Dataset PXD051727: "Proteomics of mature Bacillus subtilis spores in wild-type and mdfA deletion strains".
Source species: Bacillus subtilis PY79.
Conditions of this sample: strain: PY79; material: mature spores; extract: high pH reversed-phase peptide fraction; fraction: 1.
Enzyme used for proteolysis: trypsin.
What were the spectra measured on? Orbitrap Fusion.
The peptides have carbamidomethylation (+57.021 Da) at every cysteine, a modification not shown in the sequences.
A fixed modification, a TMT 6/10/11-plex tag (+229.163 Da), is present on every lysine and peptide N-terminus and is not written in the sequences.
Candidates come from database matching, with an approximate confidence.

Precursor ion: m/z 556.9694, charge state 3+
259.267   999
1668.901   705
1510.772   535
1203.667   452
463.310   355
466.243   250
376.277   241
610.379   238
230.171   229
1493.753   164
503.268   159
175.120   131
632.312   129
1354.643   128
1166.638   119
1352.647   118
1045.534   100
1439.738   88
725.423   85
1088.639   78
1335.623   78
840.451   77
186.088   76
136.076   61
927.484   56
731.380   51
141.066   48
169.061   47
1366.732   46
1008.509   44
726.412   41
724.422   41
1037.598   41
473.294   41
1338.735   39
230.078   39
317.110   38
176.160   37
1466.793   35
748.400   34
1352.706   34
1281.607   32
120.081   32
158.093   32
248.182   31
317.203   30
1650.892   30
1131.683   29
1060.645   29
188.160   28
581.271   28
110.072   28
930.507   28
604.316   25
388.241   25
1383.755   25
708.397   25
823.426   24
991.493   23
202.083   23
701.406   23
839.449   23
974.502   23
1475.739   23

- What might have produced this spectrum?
  SADEVKDYQR
Match probability: 0.99

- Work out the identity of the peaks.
  175.120: y1 +R, 466.243: y3 +YQ, 581.271: y4 +D, 1037.598: y6 +VK, 1166.638: y7 +E, 1352.706: y9 +AD, 317.203: b1 +S, 388.241: b2 +A, 503.268: b3 +D, 632.312: b4 +E, 731.380: b5 +V, 1088.639: b6 +K, 1203.667: b7 +D, 1366.732: b8 +Y, 158.093: y1-NH3, 604.316: a4, 1060.645: a6, 1338.735: a8, 1668.901: parent, 701.406: internal DEVK, 136.076: immonium Y, 230.171: whole tag

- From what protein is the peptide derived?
  NAD-dependent malic enzyme 3 (malS, O34389), residues 361 to 370.

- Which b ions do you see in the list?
  b1, b2, b3, b4, b5, b6, b7 and b8.

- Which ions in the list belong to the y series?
  y1, y3, y4, y6, y7 and y9.